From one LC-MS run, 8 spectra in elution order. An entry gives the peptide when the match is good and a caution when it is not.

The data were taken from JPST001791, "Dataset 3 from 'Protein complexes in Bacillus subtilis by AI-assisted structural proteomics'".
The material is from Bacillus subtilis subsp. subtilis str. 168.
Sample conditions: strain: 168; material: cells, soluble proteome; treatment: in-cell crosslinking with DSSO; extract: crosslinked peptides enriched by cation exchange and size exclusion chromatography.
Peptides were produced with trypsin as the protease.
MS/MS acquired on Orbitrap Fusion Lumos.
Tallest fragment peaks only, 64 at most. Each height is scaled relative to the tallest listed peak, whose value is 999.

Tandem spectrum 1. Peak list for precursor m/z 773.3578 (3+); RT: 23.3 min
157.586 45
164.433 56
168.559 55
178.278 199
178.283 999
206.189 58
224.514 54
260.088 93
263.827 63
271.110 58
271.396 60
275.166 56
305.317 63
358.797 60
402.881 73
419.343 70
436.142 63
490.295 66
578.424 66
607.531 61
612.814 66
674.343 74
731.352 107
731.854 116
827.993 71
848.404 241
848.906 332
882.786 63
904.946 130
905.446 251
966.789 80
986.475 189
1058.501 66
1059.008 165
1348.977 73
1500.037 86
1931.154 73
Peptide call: SDGSYISFDENAC[+71.0371]VIIRDDK
Certainty: probable
Peak identities: 731.35 (y12 2+) | 848.40 (y14 2+) | 904.95 (y15 2+) | 986.48 (y16 2+) | 1058.50 (y18 2+) | 260.09 (b3) | 731.85 (y12 2+ 13C) | 848.91 (y14 2+ 13C) | 905.45 (y15 2+ 13C) | 1059.01 (y18 2+ 13C)

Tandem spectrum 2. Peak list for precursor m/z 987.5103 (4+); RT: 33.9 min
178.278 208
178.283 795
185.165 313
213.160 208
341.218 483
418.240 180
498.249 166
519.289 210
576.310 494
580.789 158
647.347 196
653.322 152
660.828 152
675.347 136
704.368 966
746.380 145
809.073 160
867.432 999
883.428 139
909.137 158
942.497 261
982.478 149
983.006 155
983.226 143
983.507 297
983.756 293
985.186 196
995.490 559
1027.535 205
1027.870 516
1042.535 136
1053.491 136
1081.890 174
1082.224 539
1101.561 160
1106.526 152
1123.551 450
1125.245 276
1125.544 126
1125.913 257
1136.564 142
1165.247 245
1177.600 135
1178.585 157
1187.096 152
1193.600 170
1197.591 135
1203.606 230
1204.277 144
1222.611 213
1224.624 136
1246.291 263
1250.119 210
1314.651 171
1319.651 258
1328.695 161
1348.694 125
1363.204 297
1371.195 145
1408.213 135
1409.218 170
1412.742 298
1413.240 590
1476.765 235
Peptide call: VIQLSSNNYLGFTSHPRLINAAQEAVQQYGAGTGSVR
Certainty: probable
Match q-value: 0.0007
Peak identities: 418.24 (y4) | 519.29 (y5) | 576.31 (y6) | 647.35 (y7) | 704.37 (y8) | 867.43 (y9) | 995.49 (y10) | 498.25 (y10 2+) | 1123.55 (y11) | 1222.61 (y12) | 1408.21 (y27 2+) | 1165.25 (y33 3+) | 213.16 (b2) | 341.22 (b3) | 1363.20 (b25 2+) | 909.14 (b25 3+) | 1412.74 (b26 2+) | 1476.77 (b27 2+) | 1027.54 (b28 3+) | 1081.89 (b29 3+) | 1106.53 (y11-NH3) | 1203.61 (y23-NH3 2+) | 1371.20 (y26-NH3 2+) | 185.17 (a2) | 983.01 (precursor-H2O 4+) | 1027.87 (b28 3+ 13C) | 1082.22 (b29 3+ 13C) | 1413.24 (b26 2+ 13C)

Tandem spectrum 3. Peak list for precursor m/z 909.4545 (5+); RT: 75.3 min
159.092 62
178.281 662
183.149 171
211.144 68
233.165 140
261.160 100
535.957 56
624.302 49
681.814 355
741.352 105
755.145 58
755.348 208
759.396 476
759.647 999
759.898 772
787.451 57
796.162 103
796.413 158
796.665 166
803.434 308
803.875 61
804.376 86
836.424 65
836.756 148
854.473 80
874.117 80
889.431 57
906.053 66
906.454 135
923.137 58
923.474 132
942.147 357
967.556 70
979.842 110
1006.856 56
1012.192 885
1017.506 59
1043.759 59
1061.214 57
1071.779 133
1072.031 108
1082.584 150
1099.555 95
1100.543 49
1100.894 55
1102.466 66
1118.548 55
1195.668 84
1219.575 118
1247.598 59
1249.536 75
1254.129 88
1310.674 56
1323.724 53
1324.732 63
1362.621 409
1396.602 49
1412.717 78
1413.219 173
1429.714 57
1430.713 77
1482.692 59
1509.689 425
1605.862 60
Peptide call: IFIYHIDDTEDFPIGFLTDEDRVWPGQGAIDLDAHLSALK
Certainty: probable
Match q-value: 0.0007
Peak identities: 854.47 (y8) | 967.56 (y9) | 1082.58 (y10) | 1195.67 (y11) | 1323.72 (y13) | 1605.86 (y16) | 803.43 (y16 2+) | 535.96 (y16 3+) | 1254.13 (y23 2+) | 836.42 (y23 3+) | 1310.67 (y24 2+) | 874.12 (y24 3+) | 923.14 (y25 3+) | 1412.72 (y26 2+) | 942.15 (y26 3+) | 979.84 (y27 3+) | 1012.19 (y28 3+) | 1061.21 (y29 3+) | 1099.56 (y30 3+) | 261.16 (b2) | 787.45 (b6) | 1017.51 (b8) | 1118.55 (b9) | 1247.60 (b10) | 624.30 (b10 2+) | 1362.62 (b11) | 681.81 (b11 2+) | 1509.69 (b12) | 755.35 (b12 2+) | 803.88 (b13 2+) | 1100.54 (b9-H2O) | 233.17 (a2) | 906.05 (precursor-NH3 5+) | 183.15 (int PI-CO) | 211.14 (int PI) | 159.09 (immonium W) | 804.38 (b13 2+ 13C) | 836.76 (y23 3+ 13C) | 923.47 (y25 3+ 13C) | 1324.73 (y13 13C) | 1413.22 (y26 2+ 13C)

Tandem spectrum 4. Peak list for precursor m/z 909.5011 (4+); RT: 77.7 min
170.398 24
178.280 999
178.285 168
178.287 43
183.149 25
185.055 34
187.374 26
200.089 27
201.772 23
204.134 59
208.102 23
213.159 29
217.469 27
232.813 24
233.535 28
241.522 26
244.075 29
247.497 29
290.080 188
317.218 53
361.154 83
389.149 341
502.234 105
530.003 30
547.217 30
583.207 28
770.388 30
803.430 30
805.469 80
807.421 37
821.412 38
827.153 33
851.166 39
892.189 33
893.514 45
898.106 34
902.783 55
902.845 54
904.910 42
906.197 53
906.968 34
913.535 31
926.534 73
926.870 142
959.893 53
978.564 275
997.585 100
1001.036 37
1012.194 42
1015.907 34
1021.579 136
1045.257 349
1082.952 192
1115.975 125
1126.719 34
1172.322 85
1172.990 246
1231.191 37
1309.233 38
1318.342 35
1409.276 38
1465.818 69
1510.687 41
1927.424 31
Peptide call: C[+71.0371]DVIAEGVVEATRQVGLTLPLVVRLEGTNVDLGK
Certainty: probable
Peak identities: 204.13 (y2) | 317.22 (y3) | 803.43 (y8) | 805.47 (y15 2+) | 997.59 (y19 2+) | 893.51 (y25 3+) | 926.53 (y26 3+) | 978.56 (y28 3+) | 1021.58 (y29 3+) | 1045.26 (y30 3+) | 1082.95 (y31 3+) | 1115.98 (y32 3+) | 290.08 (b2) | 389.15 (b3) | 502.23 (b4) | 821.41 (b15 2+) | 361.15 (a3) | 213.16 (int VI) | 926.87 (y26 3+ 13C)

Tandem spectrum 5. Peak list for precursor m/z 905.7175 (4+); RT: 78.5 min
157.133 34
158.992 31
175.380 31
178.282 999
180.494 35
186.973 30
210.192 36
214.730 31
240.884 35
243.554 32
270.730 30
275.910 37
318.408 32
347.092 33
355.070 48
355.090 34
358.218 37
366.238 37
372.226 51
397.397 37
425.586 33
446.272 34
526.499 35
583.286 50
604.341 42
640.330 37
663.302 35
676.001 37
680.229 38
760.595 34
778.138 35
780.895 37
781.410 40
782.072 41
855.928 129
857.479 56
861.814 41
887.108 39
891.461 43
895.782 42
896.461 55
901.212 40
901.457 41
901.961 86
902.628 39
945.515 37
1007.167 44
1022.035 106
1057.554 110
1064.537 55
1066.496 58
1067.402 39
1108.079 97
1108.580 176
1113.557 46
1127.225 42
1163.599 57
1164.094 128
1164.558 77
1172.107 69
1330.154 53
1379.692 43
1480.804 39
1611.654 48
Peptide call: QIGLFDDFEVIQTADDVEEVKPNPELYLLAAK
Certainty: uncertain
Peak identities: 857.48 (y15 2+) | 1022.04 (y18 2+) | 1057.55 (y19 2+) | 1108.08 (y20 2+) | 1172.11 (y21 2+) | 1164.56 (b10) | 1163.60 (y21-NH3 2+) | 901.21 (precursor-H2O 4+) | 901.46 (precursor-NH3 4+) | 1108.58 (y20 2+ 13C) | 1164.09 (y21-NH3 2+ 13C)

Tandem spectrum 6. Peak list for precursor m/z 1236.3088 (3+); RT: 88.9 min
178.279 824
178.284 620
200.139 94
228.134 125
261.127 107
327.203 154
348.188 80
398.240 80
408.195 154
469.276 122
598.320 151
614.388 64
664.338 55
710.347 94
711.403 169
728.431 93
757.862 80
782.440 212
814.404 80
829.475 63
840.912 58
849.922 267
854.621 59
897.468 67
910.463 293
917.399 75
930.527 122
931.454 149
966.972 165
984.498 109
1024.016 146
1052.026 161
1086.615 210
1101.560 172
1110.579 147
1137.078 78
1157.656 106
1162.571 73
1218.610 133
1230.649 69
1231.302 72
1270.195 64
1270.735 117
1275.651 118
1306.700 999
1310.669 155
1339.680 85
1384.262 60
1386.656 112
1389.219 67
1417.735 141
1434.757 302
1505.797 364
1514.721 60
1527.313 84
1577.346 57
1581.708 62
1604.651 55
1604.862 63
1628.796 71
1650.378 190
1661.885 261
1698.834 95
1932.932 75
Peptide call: NIVAAELADSC[+71.0371]EVQLAYAIGVAQPVSISINTFGSGK
Certainty: probable
Peak identities: 348.19 (y4) | 710.35 (y7) | 910.46 (y9) | 1110.58 (y11) | 1306.70 (y13) | 1434.76 (y14) | 1505.80 (y15) | 1604.86 (y16) | 1661.89 (y17) | 228.13 (b2) | 327.20 (b3) | 398.24 (b4) | 469.28 (b5) | 598.32 (b6) | 711.40 (b7) | 782.44 (b8) | 897.47 (b9) | 984.50 (b10) | 1386.66 (b13) | 1514.72 (b14) | 1698.83 (b16) | 1932.93 (b18) | 1417.74 (y14-NH3) | 200.14 (a2)

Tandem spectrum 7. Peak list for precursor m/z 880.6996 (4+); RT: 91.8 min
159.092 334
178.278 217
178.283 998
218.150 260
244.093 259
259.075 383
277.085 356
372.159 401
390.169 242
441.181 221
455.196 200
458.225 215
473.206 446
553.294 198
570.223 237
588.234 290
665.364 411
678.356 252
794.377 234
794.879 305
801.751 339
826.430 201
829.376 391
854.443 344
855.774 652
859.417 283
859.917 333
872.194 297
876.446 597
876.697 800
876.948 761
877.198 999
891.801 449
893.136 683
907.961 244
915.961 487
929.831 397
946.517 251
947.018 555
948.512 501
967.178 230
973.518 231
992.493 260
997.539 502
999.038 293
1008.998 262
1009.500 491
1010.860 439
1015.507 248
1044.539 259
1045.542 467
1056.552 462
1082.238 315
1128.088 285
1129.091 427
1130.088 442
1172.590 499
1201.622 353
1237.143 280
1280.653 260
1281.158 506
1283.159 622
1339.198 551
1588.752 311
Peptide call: EM[Oxidation]LTDQILSAFFDTPIHVLWNQDRPFLTR
Certainty: probable
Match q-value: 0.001
Peak identities: 946.52 (y15 2+) | 1128.09 (y18 2+) | 1201.62 (y19 2+) | 1237.14 (y20 2+) | 1280.65 (y21 2+) | 891.80 (y22 3+) | 277.09 (b2) | 390.17 (b3) | 1045.54 (y17-H2O 2+) | 259.08 (b2-H2O) | 372.16 (b3-H2O) | 473.21 (b4-H2O) | 588.23 (b5-H2O) | 829.38 (b7-H2O) | 876.45 (precursor-NH3 4+) | 458.23 (int LTDQ) | 159.09 (immonium W) | 876.70 (precursor-NH3 4+ 13C) | 876.95 (precursor-NH3 4+ 13C2) | 877.20 (precursor-NH3 4+ 13C3) | 947.02 (y15 2+ 13C) | 1281.16 (y21 2+ 13C)

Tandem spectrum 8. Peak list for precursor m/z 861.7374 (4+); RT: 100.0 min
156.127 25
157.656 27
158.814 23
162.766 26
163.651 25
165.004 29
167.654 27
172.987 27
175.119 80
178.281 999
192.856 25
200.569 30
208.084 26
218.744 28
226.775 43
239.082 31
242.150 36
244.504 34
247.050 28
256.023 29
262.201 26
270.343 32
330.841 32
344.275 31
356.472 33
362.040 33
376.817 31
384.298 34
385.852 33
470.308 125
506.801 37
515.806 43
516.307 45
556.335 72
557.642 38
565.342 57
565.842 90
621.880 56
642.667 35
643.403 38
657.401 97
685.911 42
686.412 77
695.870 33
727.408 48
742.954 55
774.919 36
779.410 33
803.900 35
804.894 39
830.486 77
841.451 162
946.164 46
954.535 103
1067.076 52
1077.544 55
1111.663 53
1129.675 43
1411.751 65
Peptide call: IQPHQLILSVLAGITTSFIEQSLLNEQPVVR
Certainty: probable
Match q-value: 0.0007
Peak identities: 175.12 (y1) | 470.31 (y4) | 727.41 (y6) | 841.45 (y7) | 954.54 (y8) | 1411.75 (y12) | 242.15 (b2) | 830.49 (b7) | 515.81 (b9 2+) | 1129.68 (b10) | 565.34 (b10 2+) | 621.88 (b11 2+) | 657.40 (b12 2+) | 685.91 (b13 2+) | 506.80 (b9-H2O 2+) | 1111.66 (b10-H2O) | 556.34 (b10-H2O 2+) | 516.31 (b9 2+ 13C)